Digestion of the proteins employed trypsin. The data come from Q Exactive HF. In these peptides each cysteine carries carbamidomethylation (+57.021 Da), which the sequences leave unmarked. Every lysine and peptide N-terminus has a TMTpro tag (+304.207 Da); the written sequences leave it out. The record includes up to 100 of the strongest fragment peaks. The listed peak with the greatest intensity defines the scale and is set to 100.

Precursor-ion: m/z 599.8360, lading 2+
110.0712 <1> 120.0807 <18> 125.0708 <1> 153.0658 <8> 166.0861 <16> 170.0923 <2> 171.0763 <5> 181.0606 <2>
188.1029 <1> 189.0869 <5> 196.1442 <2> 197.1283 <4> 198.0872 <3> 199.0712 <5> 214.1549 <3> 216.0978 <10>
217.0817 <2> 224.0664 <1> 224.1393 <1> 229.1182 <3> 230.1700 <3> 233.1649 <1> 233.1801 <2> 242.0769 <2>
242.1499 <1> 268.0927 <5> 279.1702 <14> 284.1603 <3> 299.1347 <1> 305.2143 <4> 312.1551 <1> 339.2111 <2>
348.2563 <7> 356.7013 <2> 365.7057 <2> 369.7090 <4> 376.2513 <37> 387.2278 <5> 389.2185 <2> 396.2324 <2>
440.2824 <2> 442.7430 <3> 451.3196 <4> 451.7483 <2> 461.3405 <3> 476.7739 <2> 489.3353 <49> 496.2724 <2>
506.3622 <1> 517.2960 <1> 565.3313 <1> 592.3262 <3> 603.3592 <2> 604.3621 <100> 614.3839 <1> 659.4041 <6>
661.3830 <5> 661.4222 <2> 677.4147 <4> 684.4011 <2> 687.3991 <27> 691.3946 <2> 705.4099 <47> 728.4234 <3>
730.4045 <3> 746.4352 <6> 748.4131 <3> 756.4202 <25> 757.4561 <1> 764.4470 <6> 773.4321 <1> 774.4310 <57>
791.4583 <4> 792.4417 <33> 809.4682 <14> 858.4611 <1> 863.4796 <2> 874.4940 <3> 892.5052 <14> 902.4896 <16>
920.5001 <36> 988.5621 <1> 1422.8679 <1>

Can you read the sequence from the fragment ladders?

The neutral mass is 1197.657 Da for the 2+ precursor at m/z 599.8360.

The b ladder begins at 1.007 (a proton) and is read from the N-terminus:
b1 376.2513: +375.2440 = A with the terminal +304.21
b2 489.3353: +113.0840 = L/I
b3 604.3621: +115.0268 = D
b4 705.4099: +101.0478 = T
b5 792.4417: +87.0318 = S
b6 920.5001: +128.0584 = Q
Subtract the last b ion from the whole peptide (MH+, less water): 260.15 = a gap (could be F + L/I, in either order)

Result: ALDTSQ<gap 260.15>, incomplete where a mass is shown. L = Leu or Ile.

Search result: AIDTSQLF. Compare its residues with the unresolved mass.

260.15 Da is LF, whose residues add up to 260.152.
Peptide mass: 1197.657 Da (calculated).

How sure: 0.99
Peak assignments: y1 166.0861, y2 279.1702, b1 376.2513, b2 489.3353, b3 604.3621, b4 705.4099, b5 792.4417, b6 920.5001, y3-H2O 389.2185, b4-H2O 687.3991, b5-H2O 774.4310, b6-H2O 902.4896, a1 348.2563, a2 461.3405, a4 677.4147, a5 764.4470, a6 892.5052, TS-H2O internal 171.0763, SQ-CO internal 188.1029, TS internal 189.0869, SQ-H2O internal 198.0872, DT-H2O internal 199.0712, QL-CO internal 214.1549, SQ internal 216.0978, DT internal 217.0817, ID internal 229.1182, QL internal 242.1499, Imm-F 120.0807, tag ion 305.2143